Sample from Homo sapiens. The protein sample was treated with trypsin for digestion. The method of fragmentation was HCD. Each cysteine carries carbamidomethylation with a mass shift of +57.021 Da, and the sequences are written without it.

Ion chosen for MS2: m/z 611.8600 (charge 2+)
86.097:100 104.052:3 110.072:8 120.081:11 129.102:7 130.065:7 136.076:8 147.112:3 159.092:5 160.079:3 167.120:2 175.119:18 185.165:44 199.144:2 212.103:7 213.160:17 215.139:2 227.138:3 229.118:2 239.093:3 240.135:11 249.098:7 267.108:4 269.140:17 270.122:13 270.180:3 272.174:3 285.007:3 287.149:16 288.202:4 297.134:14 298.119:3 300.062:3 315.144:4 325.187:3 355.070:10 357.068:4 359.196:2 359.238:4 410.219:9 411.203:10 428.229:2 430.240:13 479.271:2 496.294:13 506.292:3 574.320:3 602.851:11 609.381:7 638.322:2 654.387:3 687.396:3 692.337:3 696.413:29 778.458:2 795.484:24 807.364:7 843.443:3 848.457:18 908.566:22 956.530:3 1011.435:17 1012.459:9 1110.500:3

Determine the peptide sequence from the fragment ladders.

The precursor is at m/z 611.8600, its charge is 2+, and its neutral mass is 1221.705 Da.

With water plus a proton (19.018) as the starting point, the y ladder from the C-terminus reads:
y1 175.119: +156.101 = R
y2 288.202: +113.083 = L/I
y3 359.238: +71.036 = A
y4 496.294: +137.056 = H
y5 609.381: +113.087 = L/I
y6 696.413: +87.032 = S
y7 795.484: +99.071 = V
y8 908.566: +113.082 = L/I
Mass difference, last y ion to MH+: 314.15 = possibly Q + W (order not shown)

Starting from a proton (1.007), the b series reads from the N-terminus:
b2 315.144: +314.137 = possibly Q + W (order not shown)
b3 428.229: +113.085 = L/I

Result: <314.137>LVSLHALR, incomplete where a mass is shown. Read L as L or I.

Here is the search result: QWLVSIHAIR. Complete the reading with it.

The gap of 314.137 is QW, calculated 314.138.
Total: 1221.698 Da calculated, 1221.705 Da from the precursor.

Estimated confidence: probable, 90%
Peak assignments:
86.097 → L/I immonium
110.072 → H immonium
159.092 → W immonium
175.119 → y1
185.165 → int. LV-CO
213.160 → int. LV
287.149 → a2
288.202 → y2
297.134 → b2-H2O
298.119 → b2-NH3
315.144 → b2
359.238 → y3
410.219 → b3-H2O
411.203 → b3-NH3
428.229 → b3
479.271 → y4-NH3
496.294 → y4
602.851 → precursor-H2O++
609.381 → y5
696.413 → y6
778.458 → y7-NH3
795.484 → y7
908.566 → y8